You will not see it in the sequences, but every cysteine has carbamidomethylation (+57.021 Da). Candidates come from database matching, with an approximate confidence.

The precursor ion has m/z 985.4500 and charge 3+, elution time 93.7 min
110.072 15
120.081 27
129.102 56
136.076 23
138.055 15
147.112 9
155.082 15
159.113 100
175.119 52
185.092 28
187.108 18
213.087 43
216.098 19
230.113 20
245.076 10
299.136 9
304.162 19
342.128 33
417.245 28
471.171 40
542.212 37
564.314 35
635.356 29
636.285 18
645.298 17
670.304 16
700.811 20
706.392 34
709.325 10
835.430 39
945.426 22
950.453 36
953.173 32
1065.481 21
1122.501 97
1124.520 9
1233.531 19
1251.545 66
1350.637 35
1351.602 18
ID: SVPDEEAKTTTTN(deam)TQVEGDDEAAFLER [60%]; SVPDEEAKTTTTNTQ(deam)VEGDDEAAFLER [35%]
Source protein: Caldesmon (CALD1, Q05682); Protein's organism: Homo sapiens; Neutral mass: 2953.328 Da
Annotation, taking the likeliest candidate: 159.113 (a2), 1122.501 (y10), 1251.545 (y11), 175.119 (y1), 213.087 (int(PD)), 471.171 (int(PDEE)), 835.430 (y7), 542.212 (int(PDEEA)), 950.453 (y8), 564.314 (y4), 1350.637 (y12), 706.392 (y6), 342.128 (int(PDE)), 635.356 (y5), 185.092 (int(PD-CO)), 417.245 (y3), 120.081 (immonium F), 945.426 (b18(2+)), 1065.481 (y9), 230.113 (int(TQ)), 1233.531 (y11-H2O), 304.162 (y2), 187.108 (b2), 670.304 (int(PDEEAK)), 245.076 (int(DE))

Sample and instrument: Taxonomy: Homo sapiens. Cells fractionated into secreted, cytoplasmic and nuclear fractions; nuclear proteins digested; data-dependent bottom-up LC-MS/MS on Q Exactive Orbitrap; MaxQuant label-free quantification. Experimental condition: material: primary fibroblasts; treatment: untreated control; extract: nuclear protein fraction; method: LC-MS/MS Q Exactive, data-dependent, label-free. Tandem mass spectra were obtained by HCD.